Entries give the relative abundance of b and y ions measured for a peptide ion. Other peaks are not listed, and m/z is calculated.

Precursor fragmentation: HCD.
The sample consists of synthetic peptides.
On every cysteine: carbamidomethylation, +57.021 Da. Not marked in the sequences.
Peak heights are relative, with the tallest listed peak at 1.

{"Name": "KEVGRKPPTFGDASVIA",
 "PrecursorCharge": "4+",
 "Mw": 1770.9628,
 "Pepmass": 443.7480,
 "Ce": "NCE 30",
 "mz": [203.139,258.145,357.213,414.235,438.238,461.917,490.928,497.296,523.951,570.336,570.830,599.341,656.854,692.373,698.431,735.889,785.423],
 "abundance": [0.194,0.017,0.020,0.006,0.084,0.054,0.092,0.017,0.010,0.027,0.040,0.040,0.176,0.289,0.033,1.000,0.137],
 "annotation": ["y2","b2","b3","b4","b12^3+","b13^3+","b14^3+","b9^2+","b15^3+","b5","b10^2+","b11^2+","b12^2+","b13^2+","b6","b14^2+","b15^2+"]}

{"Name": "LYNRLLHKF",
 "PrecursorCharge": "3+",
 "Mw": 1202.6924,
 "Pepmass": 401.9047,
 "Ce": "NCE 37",
 "mz": [166.086,277.155,294.181,391.198,431.240,464.280,545.811,547.299,660.383,927.552],
 "abundance": [0.683,0.317,0.788,0.345,0.203,0.190,0.142,0.638,1.000,0.070],
 "annotation": ["y1","b2","y2","b3","y3","y7^2+","y8^2+","b4","b5","y7"]}

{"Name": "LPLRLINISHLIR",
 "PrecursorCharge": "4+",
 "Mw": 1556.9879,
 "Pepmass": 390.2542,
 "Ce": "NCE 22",
 "mz": [175.119,201.147,211.144,240.668,269.677,288.203,297.210,313.193,369.735,386.577,401.287,410.774,412.263,426.756,449.958,467.316,480.329,482.309,538.346,539.840,579.361,593.413,617.891,625.378,635.903,674.433,738.462,820.540,852.505],
 "abundance": [0.005,0.002,0.007,0.001,0.017,0.012,0.005,0.013,0.006,0.002,0.029,0.016,0.006,0.012,0.118,0.002,0.003,1.000,0.040,0.002,0.007,0.007,0.002,0.031,0.002,0.005,0.003,0.008,0.002],
 "annotation": ["y1","y3^2+","b2","b4^2+","y4^2+","y2","b5^2+","y5^2+","y6^2+","b10^3+","y3","b7^2+","y10^3+","y7^2+","y11^3+","b8^2+","b4","y12^3+","y4","y9^2+","b10^2+","b5","y10^2+","y5","b11^2+","y11^2+","y6","b7","y7"]}

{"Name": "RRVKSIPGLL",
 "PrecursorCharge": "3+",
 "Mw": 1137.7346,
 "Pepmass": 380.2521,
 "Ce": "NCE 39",
 "mz": [132.102,157.108,245.186,270.690,313.210,314.206,370.748,399.260,412.278,419.275,447.785,504.327,540.373,627.405,740.489,894.563],
 "abundance": [1.000,0.037,0.052,0.031,0.034,0.082,0.209,0.055,0.095,0.087,0.610,0.059,0.034,0.062,0.168,0.128],
 "annotation": ["y1","b2^2+","y2","b4^2+","b2","b5^2+","b6^2+","y4","b3","b7^2+","b8^2+","b9^2+","b4","b5","b6","b8"]}